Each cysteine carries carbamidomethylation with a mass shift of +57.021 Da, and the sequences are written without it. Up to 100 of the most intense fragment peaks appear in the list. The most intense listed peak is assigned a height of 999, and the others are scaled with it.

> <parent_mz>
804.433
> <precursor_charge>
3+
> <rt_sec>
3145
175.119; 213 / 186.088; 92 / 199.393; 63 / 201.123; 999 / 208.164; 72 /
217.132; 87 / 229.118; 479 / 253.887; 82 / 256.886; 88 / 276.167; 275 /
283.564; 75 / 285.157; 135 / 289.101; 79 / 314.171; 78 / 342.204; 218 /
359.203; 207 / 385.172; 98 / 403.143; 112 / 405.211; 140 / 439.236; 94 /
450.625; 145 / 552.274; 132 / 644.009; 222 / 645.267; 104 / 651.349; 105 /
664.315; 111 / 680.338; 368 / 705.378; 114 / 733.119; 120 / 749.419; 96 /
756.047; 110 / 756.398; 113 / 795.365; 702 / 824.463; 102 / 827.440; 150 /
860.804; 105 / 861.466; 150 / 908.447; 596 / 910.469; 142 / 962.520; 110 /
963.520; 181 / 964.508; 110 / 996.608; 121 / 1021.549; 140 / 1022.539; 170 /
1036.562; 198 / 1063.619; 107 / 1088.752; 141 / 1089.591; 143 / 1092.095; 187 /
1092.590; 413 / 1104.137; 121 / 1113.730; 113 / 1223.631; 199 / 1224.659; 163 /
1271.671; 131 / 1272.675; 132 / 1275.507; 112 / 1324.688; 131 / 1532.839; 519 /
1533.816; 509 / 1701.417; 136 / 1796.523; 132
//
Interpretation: DILAELSHPLVTTLLDQFETR [99%]
Mods: none
Formula: C108H175N27O35
Theoretical neutral mass: 2410.2744 Da
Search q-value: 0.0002
Precursor neutral mass: 2410.277 Da
Residues the ladder does not order: D1-I2, A4-H8, P9-L10, T12-L14
Annotation:
175.119,y1
201.123,a2
229.118,b2
276.167,y2
314.171,LAE internal
342.204,b3
405.211,y3
552.274,y4
680.338,y5
795.365,y6
908.447,y7
1089.591,b10
1092.095,y19++
1092.590,y19++ isotope
1223.631,y10
1532.839,y13

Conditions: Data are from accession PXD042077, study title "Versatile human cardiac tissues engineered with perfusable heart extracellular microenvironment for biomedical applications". The sample under study is from Sus scrofa domesticus. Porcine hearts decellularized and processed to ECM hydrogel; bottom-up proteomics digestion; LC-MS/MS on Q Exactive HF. Sample conditions: material: decellularized heart extracellular matrix hydrogel. Digestion: trypsin. Instrument used: Q Exactive HF. Fragmentation used: HCD.